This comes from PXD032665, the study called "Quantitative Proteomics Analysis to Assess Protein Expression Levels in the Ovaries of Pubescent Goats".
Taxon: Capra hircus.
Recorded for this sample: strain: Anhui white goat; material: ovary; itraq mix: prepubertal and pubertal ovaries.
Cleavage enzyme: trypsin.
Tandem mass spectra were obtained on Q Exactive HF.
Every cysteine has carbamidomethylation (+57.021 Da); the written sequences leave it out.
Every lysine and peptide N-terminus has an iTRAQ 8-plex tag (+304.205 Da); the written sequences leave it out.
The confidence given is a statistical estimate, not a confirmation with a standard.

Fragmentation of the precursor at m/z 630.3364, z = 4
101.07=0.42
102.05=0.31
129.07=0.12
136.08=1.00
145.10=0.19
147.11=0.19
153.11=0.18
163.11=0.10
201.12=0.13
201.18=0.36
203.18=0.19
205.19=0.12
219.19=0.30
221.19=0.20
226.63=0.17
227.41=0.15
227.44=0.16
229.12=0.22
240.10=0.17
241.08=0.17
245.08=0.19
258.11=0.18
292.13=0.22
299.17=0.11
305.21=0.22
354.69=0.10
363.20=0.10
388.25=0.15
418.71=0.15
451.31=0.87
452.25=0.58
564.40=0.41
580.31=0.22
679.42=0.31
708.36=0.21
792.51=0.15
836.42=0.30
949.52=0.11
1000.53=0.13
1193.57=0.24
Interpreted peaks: 451.31 [y1 +K]; 564.40 [y2 +I]; 679.42 [y3 +D]; 792.51 [y4 +L]; 452.25 [b1 +M(ox)]; 580.31 [b2 +Q]; 708.36 [b3 +Q]; 836.42 [b4 +Q]; 1193.57 [b7 +LDE]; 388.25 [y4-NH3 2+]; 1000.53 [b6-CH4SO]; 201.12 [int LD-CO]; 229.12 [int LD]; 240.10 [int QE-H2O]; 258.11 [int QE]; 292.13 [int YQ]; 101.07 [imm. Q]; 102.05 [imm. E]; 136.08 [imm. Y]; 305.21 [intact tag]
Assignment: M(ox)QQQLDEYQELLDIK
Est. probability: 0.99
Molecular formula: C96[13C]14H180N26[15N]2O36S; Calculated mass: 2517.3246 Da; Intensity explained: 66%; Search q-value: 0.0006; Residues the ladder does not order: L5-E7, Y8-L11